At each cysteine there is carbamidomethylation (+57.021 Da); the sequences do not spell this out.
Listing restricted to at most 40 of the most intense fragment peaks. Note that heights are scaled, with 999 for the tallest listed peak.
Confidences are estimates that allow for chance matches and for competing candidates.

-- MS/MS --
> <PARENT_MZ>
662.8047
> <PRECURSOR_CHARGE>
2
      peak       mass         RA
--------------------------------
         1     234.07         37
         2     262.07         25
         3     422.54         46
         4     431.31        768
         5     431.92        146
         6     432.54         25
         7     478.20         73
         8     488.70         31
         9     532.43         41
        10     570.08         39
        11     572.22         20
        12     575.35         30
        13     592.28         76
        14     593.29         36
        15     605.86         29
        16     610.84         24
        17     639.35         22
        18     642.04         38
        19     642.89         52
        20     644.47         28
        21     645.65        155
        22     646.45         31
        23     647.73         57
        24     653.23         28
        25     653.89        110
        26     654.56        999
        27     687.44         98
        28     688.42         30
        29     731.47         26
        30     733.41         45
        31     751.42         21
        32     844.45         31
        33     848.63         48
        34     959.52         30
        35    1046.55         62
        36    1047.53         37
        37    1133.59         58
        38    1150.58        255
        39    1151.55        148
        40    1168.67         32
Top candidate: NFSDLRNGMDR (high, 99%)
Modifications: none
Molecular formula: C53H85N19O19S
Calculated monoisotopic mass: 1323.5990 Da
Mass error: -3.1 ppm
Intensity explained: 49%
Cleavages seen: 6 of 10
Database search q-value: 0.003
Protein match: Protein phosphatase 1B (Ppm1b, P36993)
Measured neutral mass: 1323.595 Da
Identified fragments:
234.07  a2
262.07  b2
431.31  y7++
478.20  y4
532.43  y9++
575.35  y5-NH3
592.28  y5
593.29  y5 13C
605.86  y10++
653.89  parent-H2O++
731.47  y6-NH3
733.41  b6
844.45  y7-NH3
959.52  y8-NH3
1046.55  y9-NH3
1047.53  y9-NH3 13C
1133.59  b10-NH3
1150.58  b10
1151.55  b10 13C

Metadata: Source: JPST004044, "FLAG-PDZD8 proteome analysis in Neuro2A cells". Origin (species): Mus musculus. Sample conditions: strain: Neuro2A; material: cells; extract: FLAG immunoprecipitate. The protein sample was treated with trypsin for digestion. Which instrument? LTQ Orbitrap. Low-resolution MS/MS; allow 0.5 m/z on fragment masses.